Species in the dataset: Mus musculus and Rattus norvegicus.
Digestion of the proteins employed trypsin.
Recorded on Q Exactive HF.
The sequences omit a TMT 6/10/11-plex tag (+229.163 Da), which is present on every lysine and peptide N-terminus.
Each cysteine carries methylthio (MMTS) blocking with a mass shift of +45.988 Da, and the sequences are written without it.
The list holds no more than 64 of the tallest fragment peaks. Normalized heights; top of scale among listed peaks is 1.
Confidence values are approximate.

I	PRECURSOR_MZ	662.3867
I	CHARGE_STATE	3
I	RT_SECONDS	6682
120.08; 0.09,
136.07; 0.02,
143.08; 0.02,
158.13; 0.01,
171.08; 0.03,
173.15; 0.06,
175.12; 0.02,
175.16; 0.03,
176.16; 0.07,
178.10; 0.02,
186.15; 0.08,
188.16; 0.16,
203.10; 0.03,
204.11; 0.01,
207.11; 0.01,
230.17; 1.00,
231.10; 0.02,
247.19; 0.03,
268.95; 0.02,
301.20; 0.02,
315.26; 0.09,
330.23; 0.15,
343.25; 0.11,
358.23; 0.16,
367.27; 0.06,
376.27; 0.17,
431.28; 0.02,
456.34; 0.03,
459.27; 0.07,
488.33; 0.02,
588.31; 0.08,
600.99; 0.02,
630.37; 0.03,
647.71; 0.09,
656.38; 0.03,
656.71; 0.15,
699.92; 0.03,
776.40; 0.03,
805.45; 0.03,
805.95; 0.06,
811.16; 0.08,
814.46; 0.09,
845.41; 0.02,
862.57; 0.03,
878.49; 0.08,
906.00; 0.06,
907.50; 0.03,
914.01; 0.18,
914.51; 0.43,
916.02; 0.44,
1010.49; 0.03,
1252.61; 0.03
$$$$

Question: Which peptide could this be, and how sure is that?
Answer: QTESTSFLEKK
Confidence: 99%
Not ruled out: none in contention

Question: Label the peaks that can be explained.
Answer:
ion	m/z
y1	376.27
y2^2	367.27
y3	862.57
y4^2	488.33
y10^2	814.46
b1	358.23
b2	459.27
b3	588.31
b5	776.40
b7	1010.49
b9	1252.61
y10-NH3^2	805.95
b6-H2O	845.41
a1	330.23
a2	431.28
precursor-H2O^3	656.38
precursor-NH3^3	656.71
imm. F	120.08
intact tag	230.17

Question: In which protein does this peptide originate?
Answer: Proteasome subunit alpha type-6 (Psma6, Q9QUM9, Mus musculus), residues 172 to 182; it is shared, with other genes numbering 1.

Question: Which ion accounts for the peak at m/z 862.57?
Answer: The peak at m/z 862.57 is assigned to y3, which represents the last 3 residues (EKK), charge 1+.